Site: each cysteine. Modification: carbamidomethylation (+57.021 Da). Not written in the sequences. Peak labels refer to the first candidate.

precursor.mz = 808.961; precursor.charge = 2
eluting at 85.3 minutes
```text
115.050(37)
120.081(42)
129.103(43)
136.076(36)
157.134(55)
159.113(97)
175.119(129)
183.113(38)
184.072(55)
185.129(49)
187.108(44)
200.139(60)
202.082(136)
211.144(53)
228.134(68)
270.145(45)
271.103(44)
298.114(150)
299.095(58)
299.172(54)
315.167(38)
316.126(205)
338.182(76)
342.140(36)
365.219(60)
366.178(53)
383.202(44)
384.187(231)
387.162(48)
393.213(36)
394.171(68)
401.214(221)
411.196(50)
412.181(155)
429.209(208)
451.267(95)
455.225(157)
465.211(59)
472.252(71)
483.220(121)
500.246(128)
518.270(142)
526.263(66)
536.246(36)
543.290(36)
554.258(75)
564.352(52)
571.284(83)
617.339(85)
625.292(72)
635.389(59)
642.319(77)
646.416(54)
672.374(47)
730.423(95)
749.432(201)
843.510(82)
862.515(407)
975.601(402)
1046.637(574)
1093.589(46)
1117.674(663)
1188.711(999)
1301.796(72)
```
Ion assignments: 175.119 is y1; 338.182 is y2; 451.267 is y3; 564.352 is y4; 635.389 is y5; 749.432 is y6; 862.515 is y7; 975.601 is y8; 1046.637 is y9; 1117.674 is y10; 1188.711 is y11; 1301.796 is y12; 115.050 is b2; 202.082 is b3; 316.126 is b4; 429.209 is b5; 500.246 is b6; 571.284 is b7; 642.319 is b8; 184.072 is b3-H2O; 298.114 is b4-H2O; 299.095 is b4-NH3; 411.196 is b5-H2O; 412.181 is b5-NH3; 483.220 is b6-NH3; 554.258 is b7-NH3; 625.292 is b8-NH3; 401.214 is a5; 472.252 is a6; 543.290 is a7; 157.134 is internal-IA-CO; 185.129 is internal-IA; 200.139 is internal-NI-CO; 228.134 is internal-NI; 299.172 is internal-NIA; 315.167 is internal-SNI; 136.076 is immonium Y
Assignment: GGSNIAAAIINAILYR (0.99)
Mods: none
Elemental formula: C72H121N21O21
Calculated monoisotopic mass: 1615.9046 Da
Source protein: Cobalt-precorrin-8 methylmutase (GPY51_10580, A0A6L9JS48)
Location: 190-205
Taxon: Photorhabdus laumondii
Neutral mass: 1615.907 Da

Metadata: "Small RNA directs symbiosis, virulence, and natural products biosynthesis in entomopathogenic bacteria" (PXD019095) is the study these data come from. This one is from Photorhabdus laumondii. Enzyme: trypsin. The instrument was Q Exactive.